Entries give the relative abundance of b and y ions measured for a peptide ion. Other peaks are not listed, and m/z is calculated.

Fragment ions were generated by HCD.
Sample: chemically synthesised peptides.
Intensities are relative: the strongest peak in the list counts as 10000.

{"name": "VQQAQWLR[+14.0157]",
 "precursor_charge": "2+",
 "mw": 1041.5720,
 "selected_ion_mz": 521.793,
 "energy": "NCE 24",
 "mz": [189.135,228.134,302.219,356.193,408.230,427.230,472.259,488.298,555.289,616.357,687.394,741.368,815.452,854.452,943.511],
 "I": [700,4900,600,1100,600,400,1400,1300,200,1400,3301,100,10000,200,200],
 "assignment": ["y1","b2","y2","b3","y6^2+","b4","y7^2+","y3","b5","y4","y5","b6","y6","b7","y7"]}

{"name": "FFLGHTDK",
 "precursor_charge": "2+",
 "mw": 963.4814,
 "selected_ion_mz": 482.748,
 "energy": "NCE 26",
 "mz": [147.113,262.140,295.144,335.680,363.187,408.228,409.214,500.246,557.268,602.309,670.352,817.420],
 "I": [400,200,3701,800,600,200,1500,600,3799,100,10000,2300],
 "assignment": ["y1","y2","b2","y6^2+","y3","b3","y7^2+","y4","y5","b5","y6","y7"]}

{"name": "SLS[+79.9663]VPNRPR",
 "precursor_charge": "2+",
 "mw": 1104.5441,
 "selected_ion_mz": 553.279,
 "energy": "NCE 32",
 "mz": [175.119,201.123,272.172,320.188,368.122,369.722,428.273,453.221,542.316,639.369,738.437,905.435],
 "I": [1200,1100,2900,9399,300,5698,400,400,400,10000,1500,500],
 "assignment": ["y1","b2","y2","y5^2+","b3","y6^2+","y3","y7^2+","y4","y5","y6","y7"]}

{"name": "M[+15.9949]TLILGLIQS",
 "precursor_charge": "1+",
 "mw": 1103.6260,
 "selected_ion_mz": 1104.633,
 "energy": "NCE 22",
 "mz": [234.108,249.090,347.193,362.174,475.258,517.298,588.343,630.382,645.364,743.466,758.448,856.550,871.532,999.591],
 "I": [300,200,200,400,2200,600,2800,2900,2500,1100,8799,400,10000,4299],
 "assignment": ["y2","b2","y3","b3","b4","y5","b5","y6","b6","y7","b7","y8","b8","b9"]}